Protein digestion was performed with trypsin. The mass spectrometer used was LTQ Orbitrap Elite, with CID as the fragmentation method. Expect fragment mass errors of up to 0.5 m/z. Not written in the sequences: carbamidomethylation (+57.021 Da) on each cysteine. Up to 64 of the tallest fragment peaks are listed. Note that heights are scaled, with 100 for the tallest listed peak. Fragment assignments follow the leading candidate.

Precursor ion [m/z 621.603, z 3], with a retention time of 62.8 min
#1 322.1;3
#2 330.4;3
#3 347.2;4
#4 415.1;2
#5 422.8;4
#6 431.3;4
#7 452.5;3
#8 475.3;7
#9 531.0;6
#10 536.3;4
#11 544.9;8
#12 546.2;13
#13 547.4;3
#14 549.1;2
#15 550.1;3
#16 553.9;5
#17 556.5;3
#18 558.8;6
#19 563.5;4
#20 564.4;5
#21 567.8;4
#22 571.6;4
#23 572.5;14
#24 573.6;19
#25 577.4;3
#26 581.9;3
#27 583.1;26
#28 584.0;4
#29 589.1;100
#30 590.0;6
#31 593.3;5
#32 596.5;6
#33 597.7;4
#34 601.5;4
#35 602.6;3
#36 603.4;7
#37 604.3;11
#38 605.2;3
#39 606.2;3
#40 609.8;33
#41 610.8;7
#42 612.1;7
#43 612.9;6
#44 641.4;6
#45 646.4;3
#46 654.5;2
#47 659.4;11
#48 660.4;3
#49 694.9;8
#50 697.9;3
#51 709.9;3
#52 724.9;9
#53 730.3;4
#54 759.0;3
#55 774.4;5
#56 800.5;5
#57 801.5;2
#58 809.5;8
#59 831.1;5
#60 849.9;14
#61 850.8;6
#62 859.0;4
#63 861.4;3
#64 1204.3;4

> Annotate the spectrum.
{"347.2": "y_3 +TVK", "475.3": "y_4 +Q", "546.2": "y_5 +A", "774.4": "y_7 +DL", "861.4": "y_8 +S", "724.9": "y_13 2+", "415.1": "b_5", "1204.3": "b_12", "694.9": "b_14 2+ +LA", "709.9": "b_15-H3PO4 2+", "849.9": "b_17-H2O 2+", "659.4": "y_6 or b_13 2+", "589.1": "p-H3PO4 3+", "547.4": "y_5 M+1"}

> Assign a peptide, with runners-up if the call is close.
{"GQGTAS[Phospho]PGS[Phospho]VSDLAQTVK": "95%"}